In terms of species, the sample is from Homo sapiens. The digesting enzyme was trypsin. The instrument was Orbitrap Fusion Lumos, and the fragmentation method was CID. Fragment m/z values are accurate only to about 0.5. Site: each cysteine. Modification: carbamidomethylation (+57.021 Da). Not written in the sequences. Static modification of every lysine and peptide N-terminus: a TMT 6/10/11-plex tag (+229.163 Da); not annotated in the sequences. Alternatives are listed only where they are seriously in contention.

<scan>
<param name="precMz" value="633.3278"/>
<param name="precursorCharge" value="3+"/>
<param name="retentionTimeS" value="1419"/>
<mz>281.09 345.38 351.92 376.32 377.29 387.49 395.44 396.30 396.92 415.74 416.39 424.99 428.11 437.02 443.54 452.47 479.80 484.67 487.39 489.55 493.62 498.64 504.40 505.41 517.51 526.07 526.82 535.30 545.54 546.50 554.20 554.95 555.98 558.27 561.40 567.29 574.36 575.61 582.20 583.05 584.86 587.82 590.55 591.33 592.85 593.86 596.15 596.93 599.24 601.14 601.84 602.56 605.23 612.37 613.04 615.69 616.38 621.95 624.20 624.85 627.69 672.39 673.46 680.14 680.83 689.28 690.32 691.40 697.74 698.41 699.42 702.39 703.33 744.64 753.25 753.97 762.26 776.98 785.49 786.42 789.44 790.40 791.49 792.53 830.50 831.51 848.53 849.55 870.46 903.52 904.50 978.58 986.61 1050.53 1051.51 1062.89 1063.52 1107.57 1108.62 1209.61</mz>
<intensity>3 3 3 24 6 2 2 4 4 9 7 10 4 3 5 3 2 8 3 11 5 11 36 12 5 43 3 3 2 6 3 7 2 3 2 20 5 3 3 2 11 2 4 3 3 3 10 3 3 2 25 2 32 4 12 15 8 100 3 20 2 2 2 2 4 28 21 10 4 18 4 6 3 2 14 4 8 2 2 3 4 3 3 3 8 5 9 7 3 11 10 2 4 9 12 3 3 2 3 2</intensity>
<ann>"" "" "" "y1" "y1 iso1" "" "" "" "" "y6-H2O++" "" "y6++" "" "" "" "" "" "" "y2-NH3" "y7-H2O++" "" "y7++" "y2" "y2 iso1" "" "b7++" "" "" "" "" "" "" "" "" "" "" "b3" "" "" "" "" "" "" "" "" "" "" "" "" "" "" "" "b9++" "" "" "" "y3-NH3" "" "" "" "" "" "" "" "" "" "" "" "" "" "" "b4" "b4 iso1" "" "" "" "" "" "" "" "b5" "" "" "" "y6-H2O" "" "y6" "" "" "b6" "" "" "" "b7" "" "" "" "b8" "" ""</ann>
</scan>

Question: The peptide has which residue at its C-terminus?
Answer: Lysine (K)

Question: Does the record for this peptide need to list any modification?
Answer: No modification to report.

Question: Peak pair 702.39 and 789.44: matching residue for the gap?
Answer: The spacing comes out at 87.05. That corresponds to serine (S), residue mass 87.03.

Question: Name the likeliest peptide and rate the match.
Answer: ESQQSNFGTGEQK
Probability correct: 99%

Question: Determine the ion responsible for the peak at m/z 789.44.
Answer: Peak m/z 789.44 -> b5: the first 5 residues (ESQQS), charge 1+.

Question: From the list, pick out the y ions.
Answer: y1, y2, y6 and y7.

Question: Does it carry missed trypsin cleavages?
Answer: No.

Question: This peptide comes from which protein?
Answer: AF4/FMR2 family member 4 (AFF4, Q9UHB7), residues 351 to 363.